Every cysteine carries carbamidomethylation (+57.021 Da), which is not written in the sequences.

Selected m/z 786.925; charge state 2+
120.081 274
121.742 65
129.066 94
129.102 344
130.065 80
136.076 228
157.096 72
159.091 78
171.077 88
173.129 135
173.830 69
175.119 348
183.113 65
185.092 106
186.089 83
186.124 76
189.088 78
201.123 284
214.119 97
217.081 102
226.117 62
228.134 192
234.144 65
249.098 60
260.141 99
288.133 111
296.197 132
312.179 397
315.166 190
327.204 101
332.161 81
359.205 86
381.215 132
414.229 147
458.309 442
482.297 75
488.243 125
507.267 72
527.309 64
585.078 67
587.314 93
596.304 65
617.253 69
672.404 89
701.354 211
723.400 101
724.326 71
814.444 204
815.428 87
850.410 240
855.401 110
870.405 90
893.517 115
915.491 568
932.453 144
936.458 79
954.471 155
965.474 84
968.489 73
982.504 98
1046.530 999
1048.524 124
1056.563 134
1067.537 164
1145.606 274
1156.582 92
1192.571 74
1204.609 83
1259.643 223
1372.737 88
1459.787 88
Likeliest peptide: ISLNVMTLNVESPR - confident, 99%
Calculated mass: 1571.8341 Da
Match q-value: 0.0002
Matched peaks: y(1) = 175.119; y(3) = 359.205; y(4) = 488.243; y(5) = 587.314; y(6) = 701.354; y(7) = 814.444; y(8) = 915.491; y(9) = 1046.530; y(10) = 1145.606; y(11) = 1259.643; y(12) = 1372.737; b(2) = 201.123; b(2)-H2O = 183.113; b(3)-H2O = 296.197; a(2) = 173.129; int. SLN = 315.166; int. LNV = 327.204

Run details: The proteins underwent trypsin digestion. Which instrument? Q Exactive HF.